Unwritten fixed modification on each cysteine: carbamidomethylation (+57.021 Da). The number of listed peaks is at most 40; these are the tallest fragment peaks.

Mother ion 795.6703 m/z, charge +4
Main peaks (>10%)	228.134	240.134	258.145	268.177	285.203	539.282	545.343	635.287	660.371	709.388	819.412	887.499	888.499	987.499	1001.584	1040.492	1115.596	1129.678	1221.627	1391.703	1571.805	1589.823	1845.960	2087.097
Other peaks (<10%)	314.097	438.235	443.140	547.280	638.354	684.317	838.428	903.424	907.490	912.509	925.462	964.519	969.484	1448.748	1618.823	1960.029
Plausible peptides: {"KRPPPTTEGEGALNLNLFEKPAAITEEEK": "99%"}
Mods: none; Error: +0.3 ppm; Bonds covered: 13 of 28; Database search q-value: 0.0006; Source protein: ATP-dependent RNA helicase DHX29 (DHX29, A0A061IH80); Location: 324-352; Taxon: Cricetulus griseus; Precursor neutral mass: 3178.652 Da; Order not fixed by the main ion series: K1-R2, P3-E8, G11-A12, N16-L17, F18-E19, P21-A22, A23-I24, T25-K29
Peak identities: y9 (987.499), internal PAA (240.134), y12 (1391.703), y2-H2O (258.145), y19 (2087.097), internal LN (228.134), y5 (635.287), b12 (1221.627), b2-NH3 (268.177), b2 (285.203), y10 (1115.596), y7 (819.412), y16 (1845.960), b9 (964.519), y14 (1618.823), y9-H2O (969.484), b8 (907.490), b14 (1448.748), b10^2 (547.280)

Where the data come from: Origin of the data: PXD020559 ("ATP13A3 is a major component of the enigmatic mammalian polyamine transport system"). Species sampled: Cricetulus griseus. Conditions of this sample: strain: CHO cells; material: cells; extract: membrane fraction. The protease used was trypsin. Mass spectrometer used: Q Exactive HF. Peaks come from MaxQuant's processed lists, in which most multiply charged fragments are given as 1+.